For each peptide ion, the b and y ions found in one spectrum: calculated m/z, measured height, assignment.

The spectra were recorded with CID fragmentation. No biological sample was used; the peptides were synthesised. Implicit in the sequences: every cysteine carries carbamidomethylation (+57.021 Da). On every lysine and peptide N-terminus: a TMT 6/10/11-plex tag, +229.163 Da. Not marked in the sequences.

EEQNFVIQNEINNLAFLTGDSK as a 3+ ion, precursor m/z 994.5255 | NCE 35
376.276,18 [y1+]
463.308,36 [y2+]
488.255,2 [b2+]
578.335,16 [y3+]
616.314,4 [b3+]
635.356,76 [y4+]
730.357,6 [b4+]
736.404,76 [y5+]
761.427,2 [y12++]
825.949,6 [y13++]
849.488,50 [y6+]
877.425,18 [b5+]
882.970,4 [y14++]
946.999,8 [y15++]
976.494,40 [b6+]
1003.541,2 [y16++]
1053.076,4 [y17++]
1067.593,100 [y8+]
1089.578,50 [b7+]
1126.610,2 [y18++]
1180.677,8 [y9+]
1217.636,24 [b8+]
1294.720,10 [y10+]
1331.679,6 [b9+]
1408.763,6 [y11+]
1460.722,10 [b10+]
1573.806,12 [b11+]
1687.849,4 [b12+]
1914.976,2 [b14+]
1986.013,2 [b15+]

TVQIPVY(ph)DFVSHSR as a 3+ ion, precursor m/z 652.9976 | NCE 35
243.625,1 [y4++]
262.151,8 [y2+]
331.218,3 [b1+]
366.693,3 [y6++]
399.210,9 [y3+]
424.206,2 [y7++]
430.286,9 [b2+]
486.242,33 [y4+]
545.721,11 [y8++]
558.345,61 [b3+]
585.310,17 [y5+]
595.255,8 [y9++]
643.782,64 [y10++]
671.429,100 [b4+]
700.324,7 [y11++]
732.379,10 [y6+]
764.353,2 [y12++]
768.482,2 [b5+]
813.887,3 [y13++]
847.406,14 [y7+]
848.421,7 [b12++]
867.550,7 [b6+]
891.937,7 [b13++]
1090.435,13 [y8+]
1110.580,1 [b7+]
1189.504,4 [y9+]
1225.607,9 [b8+]
1286.557,14 [y10+]
1372.675,2 [b9+]

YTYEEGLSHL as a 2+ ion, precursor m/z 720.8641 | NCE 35
269.161,23 [y2+]
356.193,18 [y3+]
393.234,5 [b1+]
469.277,2 [y4+]
494.281,4 [b2+]
524.751,1 [y9++]
526.298,17 [y5+]
655.341,59 [y6+]
657.345,9 [b3+]
784.384,2 [y7+]
786.387,31 [b4+]
915.430,38 [b5+]
947.447,3 [y8+]
972.451,35 [b6+]
1048.495,5 [y9+]
1085.535,76 [b7+]
1172.567,100 [b8+]